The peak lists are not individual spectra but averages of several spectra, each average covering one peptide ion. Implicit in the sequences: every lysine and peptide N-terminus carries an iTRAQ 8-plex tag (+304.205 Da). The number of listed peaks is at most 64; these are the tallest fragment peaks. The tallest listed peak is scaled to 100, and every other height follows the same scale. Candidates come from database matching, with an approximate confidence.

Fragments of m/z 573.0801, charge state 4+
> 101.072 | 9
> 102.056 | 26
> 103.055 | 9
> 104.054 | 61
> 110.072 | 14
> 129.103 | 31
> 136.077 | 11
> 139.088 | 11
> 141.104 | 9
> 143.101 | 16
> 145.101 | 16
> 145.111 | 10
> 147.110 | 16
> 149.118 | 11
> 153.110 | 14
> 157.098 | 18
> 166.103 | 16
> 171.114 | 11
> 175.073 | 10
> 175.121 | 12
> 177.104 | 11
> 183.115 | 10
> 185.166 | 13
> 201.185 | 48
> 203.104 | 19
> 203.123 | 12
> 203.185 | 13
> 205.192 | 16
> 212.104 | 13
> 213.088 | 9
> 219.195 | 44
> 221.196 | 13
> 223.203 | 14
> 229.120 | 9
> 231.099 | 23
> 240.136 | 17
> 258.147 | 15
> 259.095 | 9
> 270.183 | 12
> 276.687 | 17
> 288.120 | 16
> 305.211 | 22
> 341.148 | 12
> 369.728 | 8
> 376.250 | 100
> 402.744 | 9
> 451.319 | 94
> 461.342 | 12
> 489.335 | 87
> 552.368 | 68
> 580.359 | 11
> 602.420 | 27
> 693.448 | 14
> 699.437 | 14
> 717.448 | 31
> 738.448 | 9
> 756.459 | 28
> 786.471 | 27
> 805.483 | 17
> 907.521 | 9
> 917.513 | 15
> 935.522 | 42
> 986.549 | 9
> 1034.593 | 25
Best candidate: ALLN[Deamidated]SMVIGVTEGFTK - 99%
Modified residues: deamidation on N4; Elemental formula: C89[13C]14H173N23[15N]2O30S; Calculated mass: 2288.2911 Da; Intensity explained: 66%; Bonds covered: 11 of 15; From protein: Large ribosomal subunit protein uL6 (rplF, P0AG55); Organism: Escherichia coli; Order taken from the database: S5-M6, I8-V10, T11-E12
Ion assignments:
451.32  y1+
552.37  y2+
276.69  y2++
699.44  y3+
756.46  y4+
986.55  y6+
376.25  b1+
489.34  b2+
602.42  b3+
717.45  b4+
935.52  b6+
1034.59  b7+
738.45  y4-H2O+
369.73  y4-H2O++
786.47  b5-H2O+
917.51  b6-H2O+
461.34  a2+
907.52  a6+
129.10  int. GV-CO
157.10  int. GV
171.11  int. IG
203.10  int. TE-CO
213.09  int. TE-H2O
229.12  int. LN[Deamidated]
231.10  int. TE
240.14  int. GVT-H2O
258.15  int. GVT
270.18  int. VIG
288.12  int. TEG
102.06  imm E
104.05  imm M
305.21  tag ion

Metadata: Sample source (organism): Escherichia coli. Method used for fragmentation: HCD.